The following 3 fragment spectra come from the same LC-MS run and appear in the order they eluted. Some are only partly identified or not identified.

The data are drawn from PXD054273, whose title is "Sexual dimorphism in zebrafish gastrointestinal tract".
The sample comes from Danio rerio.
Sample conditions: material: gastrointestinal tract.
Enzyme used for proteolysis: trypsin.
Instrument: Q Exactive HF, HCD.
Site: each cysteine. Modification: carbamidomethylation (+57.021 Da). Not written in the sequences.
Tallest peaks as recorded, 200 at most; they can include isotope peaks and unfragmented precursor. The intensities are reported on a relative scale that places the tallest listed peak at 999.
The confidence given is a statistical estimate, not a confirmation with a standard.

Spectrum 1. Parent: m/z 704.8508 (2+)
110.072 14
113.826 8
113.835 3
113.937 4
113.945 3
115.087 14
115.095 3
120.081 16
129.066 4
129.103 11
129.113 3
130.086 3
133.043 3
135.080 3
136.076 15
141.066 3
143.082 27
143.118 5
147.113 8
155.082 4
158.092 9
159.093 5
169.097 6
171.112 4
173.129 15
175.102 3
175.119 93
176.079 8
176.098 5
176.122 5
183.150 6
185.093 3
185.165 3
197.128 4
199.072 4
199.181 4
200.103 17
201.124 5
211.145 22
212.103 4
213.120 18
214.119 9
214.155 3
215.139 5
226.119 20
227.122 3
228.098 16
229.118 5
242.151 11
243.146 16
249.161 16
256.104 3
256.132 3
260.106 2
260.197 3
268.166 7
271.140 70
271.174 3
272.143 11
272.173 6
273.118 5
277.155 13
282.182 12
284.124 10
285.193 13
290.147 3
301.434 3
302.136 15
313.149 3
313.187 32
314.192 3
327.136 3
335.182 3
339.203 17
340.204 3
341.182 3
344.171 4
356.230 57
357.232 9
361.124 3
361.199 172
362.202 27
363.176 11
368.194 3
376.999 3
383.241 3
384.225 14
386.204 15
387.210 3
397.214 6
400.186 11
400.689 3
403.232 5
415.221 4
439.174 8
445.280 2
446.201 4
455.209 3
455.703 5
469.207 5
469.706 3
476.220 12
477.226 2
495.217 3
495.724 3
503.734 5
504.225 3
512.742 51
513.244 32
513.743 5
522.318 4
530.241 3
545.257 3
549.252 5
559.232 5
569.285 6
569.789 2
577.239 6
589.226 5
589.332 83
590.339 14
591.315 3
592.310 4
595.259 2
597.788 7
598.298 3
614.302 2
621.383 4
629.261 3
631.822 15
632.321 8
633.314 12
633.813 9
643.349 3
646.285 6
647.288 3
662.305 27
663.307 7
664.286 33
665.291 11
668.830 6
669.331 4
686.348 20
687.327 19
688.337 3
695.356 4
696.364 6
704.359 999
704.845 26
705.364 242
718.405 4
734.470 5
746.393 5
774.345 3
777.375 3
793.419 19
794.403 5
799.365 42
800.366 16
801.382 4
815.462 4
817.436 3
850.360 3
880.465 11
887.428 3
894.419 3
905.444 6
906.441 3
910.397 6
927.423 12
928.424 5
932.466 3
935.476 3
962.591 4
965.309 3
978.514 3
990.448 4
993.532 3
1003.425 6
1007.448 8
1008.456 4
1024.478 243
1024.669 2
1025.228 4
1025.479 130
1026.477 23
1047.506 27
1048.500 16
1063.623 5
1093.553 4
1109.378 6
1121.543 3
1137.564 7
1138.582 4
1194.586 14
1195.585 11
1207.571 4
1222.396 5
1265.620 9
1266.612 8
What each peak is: 175.119 = y1+, 361.199 = y2+, 662.305 = y4+, 799.365 = y5+, 927.423 = y6+, 1024.478 = y7+, 512.742 = y7++, 1137.564 = y8+, 569.285 = y8++, 1194.586 = y9+, 1265.620 = y10+, 633.314 = y10++, 668.830 = y11++, 143.082 = b2+, 214.119 = b3+, 271.140 = b4+, 384.225 = b5+, 746.393 = b8+, 1047.506 = b10+, 158.092 = y1-NH3+, 344.171 = y2-NH3+, 910.397 = y6-NH3+, 455.209 = y6-H2O++, 455.703 = y6-NH3++, 1007.448 = y7-NH3+, 503.734 = y7-H2O++, 504.225 = y7-NH3++, 592.310 = b7-NH3+, 115.087 = a2+, 243.146 = a4+, 356.230 = a5+, 718.405 = a8+, 129.066 = internal AG, 143.118 = internal GL-CO, 171.112 = internal GL, 183.150 = internal LP-CO, 200.103 = internal AAG, 211.145 = internal LP, 226.119 = internal PQ, 242.151 = internal AGL, 268.166 = internal GLP, 313.187 = internal AAGL, 339.203 = internal LPQ, 363.176 = internal PQH, 439.174 = internal HWD, 664.286 = internal PQHWD, 850.360 = internal PQHWDW, 110.072 = H immonium, 129.113 = R immonium, 159.093 = W immonium, 176.122 = y1+ 13C, 227.122 = internal PQ 13C, 272.143 = b4+ 13C, 314.192 = internal AAGL 13C, 340.204 = internal LPQ 13C, 357.232 = a5+ 13C, 362.202 = y2+ 13C, 513.244 = y7++ 13C, 513.743 = y7++ 13C2, 569.789 = y8++ 13C, 633.813 = y10++ 13C, 663.307 = y4+ 13C, 665.291 = internal PQHWD 13C, 669.331 = y11++ 13C, 800.366 = y5+ 13C, 928.424 = y6+ 13C, 1008.456 = y7-NH3+ 13C, 1025.479 = y7+ 13C, 1026.477 = y7+ 13C2, 1195.585 = y9+ 13C
Peptide call: AAAGLPQHWDWR with an M+1 precursor (0.99)
Molecular formula: C65H90N20O16
Protein match: Dipeptidyl peptidase 1 isoform X1 (ctsc, A0AC58HA93)

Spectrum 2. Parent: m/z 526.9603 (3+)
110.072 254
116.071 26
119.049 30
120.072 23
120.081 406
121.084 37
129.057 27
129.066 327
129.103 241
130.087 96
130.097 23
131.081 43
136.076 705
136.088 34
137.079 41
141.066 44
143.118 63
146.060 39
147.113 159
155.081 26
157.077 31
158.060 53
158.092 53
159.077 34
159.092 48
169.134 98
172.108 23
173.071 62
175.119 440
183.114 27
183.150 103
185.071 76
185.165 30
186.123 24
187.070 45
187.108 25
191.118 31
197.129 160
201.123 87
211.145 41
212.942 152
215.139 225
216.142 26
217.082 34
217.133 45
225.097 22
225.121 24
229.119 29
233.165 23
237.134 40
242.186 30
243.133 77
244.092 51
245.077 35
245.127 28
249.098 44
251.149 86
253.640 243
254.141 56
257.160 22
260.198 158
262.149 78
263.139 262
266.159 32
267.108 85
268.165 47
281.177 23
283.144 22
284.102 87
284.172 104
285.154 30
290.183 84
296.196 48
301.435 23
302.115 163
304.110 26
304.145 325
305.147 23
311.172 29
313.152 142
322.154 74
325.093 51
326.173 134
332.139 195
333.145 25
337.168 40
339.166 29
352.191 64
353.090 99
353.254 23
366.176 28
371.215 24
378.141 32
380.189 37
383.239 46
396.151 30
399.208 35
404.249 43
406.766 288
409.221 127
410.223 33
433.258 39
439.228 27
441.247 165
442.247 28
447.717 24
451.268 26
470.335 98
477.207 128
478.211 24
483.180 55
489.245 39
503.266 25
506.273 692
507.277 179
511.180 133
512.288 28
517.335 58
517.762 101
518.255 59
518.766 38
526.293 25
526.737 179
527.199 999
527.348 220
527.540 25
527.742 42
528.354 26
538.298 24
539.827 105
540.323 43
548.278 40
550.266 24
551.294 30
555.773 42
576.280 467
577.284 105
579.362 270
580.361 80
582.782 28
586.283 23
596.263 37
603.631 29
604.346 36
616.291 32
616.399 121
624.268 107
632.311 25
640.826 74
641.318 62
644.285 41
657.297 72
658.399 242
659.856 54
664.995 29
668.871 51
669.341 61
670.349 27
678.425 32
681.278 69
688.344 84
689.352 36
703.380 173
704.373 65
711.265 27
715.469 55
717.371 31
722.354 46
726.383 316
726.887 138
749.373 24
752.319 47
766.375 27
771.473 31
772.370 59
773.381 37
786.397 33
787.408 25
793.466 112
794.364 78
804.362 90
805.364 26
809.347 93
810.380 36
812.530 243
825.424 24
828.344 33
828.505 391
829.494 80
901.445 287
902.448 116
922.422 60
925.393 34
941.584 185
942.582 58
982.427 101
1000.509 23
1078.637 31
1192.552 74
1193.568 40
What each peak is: 147.113 = y1+, 284.172 = y2+, 383.239 = y3+, 579.362 = y5+, 290.183 = y5++, 678.425 = y6+, 793.466 = y7+, 477.207 = b3+, 576.280 = b4+, 337.168 = b5++, 901.445 = b7+, 1000.509 = b8+, 129.103 = y1-H2O+, 130.087 = y1-NH3+, 296.196 = internal VPV, 326.173 = internal EVP, 433.258 = internal PVVH, 110.072 = H immonium, 136.076 = Y immonium, 137.079 = Y immonium 13C, 478.211 = b3+ 13C, 577.284 = b4+ 13C, 580.361 = y5+ 13C, 902.448 = b7+ 13C
Peptide call: [+27.9949]-RYEVPIDVPVVHK (0.80) or none of these (0.20)

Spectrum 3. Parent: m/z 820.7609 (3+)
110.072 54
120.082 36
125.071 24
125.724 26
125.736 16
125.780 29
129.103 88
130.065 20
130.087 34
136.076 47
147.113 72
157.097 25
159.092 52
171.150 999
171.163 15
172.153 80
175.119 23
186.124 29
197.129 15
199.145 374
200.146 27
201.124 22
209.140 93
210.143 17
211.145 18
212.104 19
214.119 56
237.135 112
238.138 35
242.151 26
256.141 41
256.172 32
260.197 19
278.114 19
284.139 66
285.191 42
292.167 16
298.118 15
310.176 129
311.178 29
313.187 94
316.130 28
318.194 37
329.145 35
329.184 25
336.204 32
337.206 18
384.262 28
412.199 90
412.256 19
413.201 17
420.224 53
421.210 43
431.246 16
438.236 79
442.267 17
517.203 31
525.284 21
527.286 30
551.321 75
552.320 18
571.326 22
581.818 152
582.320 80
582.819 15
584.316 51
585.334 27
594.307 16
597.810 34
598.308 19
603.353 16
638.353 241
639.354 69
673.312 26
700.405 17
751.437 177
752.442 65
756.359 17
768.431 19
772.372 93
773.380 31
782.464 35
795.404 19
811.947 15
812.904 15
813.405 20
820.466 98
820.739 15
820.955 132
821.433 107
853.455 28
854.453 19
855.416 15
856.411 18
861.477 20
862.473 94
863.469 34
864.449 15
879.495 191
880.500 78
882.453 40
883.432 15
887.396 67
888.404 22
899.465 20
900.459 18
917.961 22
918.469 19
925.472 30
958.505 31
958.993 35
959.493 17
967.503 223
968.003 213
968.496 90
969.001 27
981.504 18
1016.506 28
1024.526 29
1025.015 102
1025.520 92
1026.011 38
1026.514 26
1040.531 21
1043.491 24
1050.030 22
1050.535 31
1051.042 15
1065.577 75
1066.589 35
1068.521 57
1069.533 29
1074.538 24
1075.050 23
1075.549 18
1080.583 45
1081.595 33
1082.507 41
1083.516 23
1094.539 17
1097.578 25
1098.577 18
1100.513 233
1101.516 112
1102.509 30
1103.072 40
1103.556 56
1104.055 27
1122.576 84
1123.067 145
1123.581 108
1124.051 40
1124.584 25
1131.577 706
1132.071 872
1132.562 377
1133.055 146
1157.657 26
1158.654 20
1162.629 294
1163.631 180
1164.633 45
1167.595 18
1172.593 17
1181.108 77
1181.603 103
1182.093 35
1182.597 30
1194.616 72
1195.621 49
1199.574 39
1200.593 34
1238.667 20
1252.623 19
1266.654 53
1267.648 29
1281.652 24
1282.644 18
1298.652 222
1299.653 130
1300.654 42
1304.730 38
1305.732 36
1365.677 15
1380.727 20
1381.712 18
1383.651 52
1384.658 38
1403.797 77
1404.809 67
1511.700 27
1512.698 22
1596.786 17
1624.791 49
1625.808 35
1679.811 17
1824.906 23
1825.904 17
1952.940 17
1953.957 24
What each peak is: 147.113 = y1+, 310.176 = y2+, 438.236 = y3+, 551.321 = y4+, 638.353 = y5+, 751.437 = y6+, 1065.577 = y8+, 1162.629 = y9+, 581.818 = y9++, 917.961 = y14++, 967.503 = y15++, 1025.015 = y16++, 1131.577 = y19++, 1181.108 = y20++, 199.145 = b2+, 313.187 = b4+, 412.256 = b5+, 527.286 = b6+, 1080.583 = b11+, 1298.652 = b12+, 129.103 = y1-H2O+, 130.087 = y1-NH3+, 292.167 = y2-H2O+, 420.224 = y3-H2O+, 421.210 = y3-NH3+, 958.505 = y15-H2O++, 958.993 = y15-NH3++, 1016.506 = y16-NH3++, 1094.539 = y18-NH3++, 1122.576 = y19-H2O++, 1123.067 = y19-NH3++, 1172.593 = y20-NH3++, 862.473 = b9-NH3+, 171.150 = a2+, 285.191 = a4+, 384.262 = a5+, 157.097 = internal VG, 201.124 = internal IS, 212.104 = internal PN, 214.119 = internal VGG, 242.151 = internal QI, 284.139 = internal PW, 316.130 = internal W[+31.9898]P, 329.145 = internal GGVD, 329.184 = internal QIS, 412.199 = internal PWQ, 442.267 = internal QISL, 517.203 = internal PNSW[+31.9898], 525.284 = internal PWQI, 136.076 = Y immonium, 159.092 = W immonium, 172.153 = a2+ 13C, 200.146 = b2+ 13C, 311.178 = y2+ 13C, 413.201 = internal PWQ 13C, 552.320 = y4+ 13C, 582.320 = y9++ 13C, 582.819 = y9++ 13C2, 639.354 = y5+ 13C, 752.442 = y6+ 13C, 863.469 = b9-NH3+ 13C, 918.469 = y14++ 13C, 959.493 = y15-NH3++ 13C, 968.003 = y15++ 13C, 1025.520 = y16++ 13C, 1066.589 = y8+ 13C, 1081.595 = b11+ 13C, 1132.071 = y19++ 13C, 1163.631 = y9+ 13C, 1164.633 = y9+ 13C2, 1181.603 = y20++ 13C, 1299.653 = b12+ 13C, 1300.654 = b12+ 13C2
Peptide call: VVGGVDVRPNSW[+31.9898]PWQISLQYK (0.90)
Molecular formula: C113H170N30O32
Precursor mass error: +0.5 ppm
Protein match: pancreatic elastase II (ela2l, Q7SZ51)